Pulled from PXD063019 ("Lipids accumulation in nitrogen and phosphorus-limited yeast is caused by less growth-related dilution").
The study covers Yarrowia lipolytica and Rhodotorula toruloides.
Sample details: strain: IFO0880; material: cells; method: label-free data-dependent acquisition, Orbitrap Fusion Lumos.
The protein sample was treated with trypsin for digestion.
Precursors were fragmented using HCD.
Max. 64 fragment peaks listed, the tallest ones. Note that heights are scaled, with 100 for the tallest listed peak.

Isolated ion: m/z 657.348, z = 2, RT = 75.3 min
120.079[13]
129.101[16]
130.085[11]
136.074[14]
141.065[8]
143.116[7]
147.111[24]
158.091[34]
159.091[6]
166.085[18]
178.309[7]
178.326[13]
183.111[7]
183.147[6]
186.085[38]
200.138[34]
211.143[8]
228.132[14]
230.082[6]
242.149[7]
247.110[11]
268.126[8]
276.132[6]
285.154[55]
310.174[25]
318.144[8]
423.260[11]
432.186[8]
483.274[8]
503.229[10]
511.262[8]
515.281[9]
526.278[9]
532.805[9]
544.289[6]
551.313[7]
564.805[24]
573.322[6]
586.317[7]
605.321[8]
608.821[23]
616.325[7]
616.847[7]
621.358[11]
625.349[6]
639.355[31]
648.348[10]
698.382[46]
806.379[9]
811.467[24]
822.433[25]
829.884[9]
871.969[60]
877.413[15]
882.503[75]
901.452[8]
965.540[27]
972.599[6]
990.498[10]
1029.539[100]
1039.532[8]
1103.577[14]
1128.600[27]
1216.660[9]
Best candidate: NAVM[+15.9949]AIFQIYK
Certainty: 99%
PTMs: oxidation on M4
Molecular formula: C61H96N14O16S
Monoisotopic mass: 1312.6849 Da
Bond coverage: 9 of 10
Peak annotations: y_1 = 147.111, y_2 = 310.174, y_3 = 423.260, y_4 = 551.313, y_5 = 698.382, y_6 = 811.467, y_7 = 882.503, y_8 = 1029.539, y_9 = 1128.600, y_9^2 = 564.805, b_2 = 186.085, b_3 = 285.154, b_4 = 432.186, b_5 = 503.229, y_1-18 = 129.101, y_1-17 = 130.085, y_8-64 = 965.540, y_9-64^2 = 532.805, b_3-17 = 268.126, b_10-64 = 1103.577, a_2 = 158.091, prec-64^2 = 625.349, prec-18^2 = 648.348, int. QI = 242.149, int. VM[+15.9949] = 247.110, int. FQ = 276.132, int. AVM[+15.9949] = 318.144, immonium F = 120.079, immonium Y = 136.074